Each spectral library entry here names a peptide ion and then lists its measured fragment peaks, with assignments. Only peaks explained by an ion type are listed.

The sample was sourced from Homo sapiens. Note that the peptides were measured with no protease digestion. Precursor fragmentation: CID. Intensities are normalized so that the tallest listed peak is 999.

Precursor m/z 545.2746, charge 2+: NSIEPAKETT
297.155	151	b3-18
315.166	392	b3
330.167	50	internal SIE
426.198	72	b4-18
427.183	53	b4-17
444.209	594	b4
476.739	107	b9-18^2
485.747	410	b9^2
536.269	713	prec-18^2
646.341	999	y6
757.372	136	y7-18
775.381	646	y7
869.437	106	b8
888.477	238	y8
970.480	197	b9
Match confidence: 99%

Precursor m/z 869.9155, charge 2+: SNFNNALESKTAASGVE
391.182	170	y4
737.848	347	b15-18^2
738.354	347	b15-17^2
746.862	300	b15^2
787.386	999	b16-18^2
796.390	998	b16^2
849.429	359	y9
860.909	184	prec-18^2
978.478	498	y10
1091.551	415	y11
1276.637	271	y13
1277.616	338	b12
1348.655	350	b13
1435.681	293	b14
Match confidence: 99%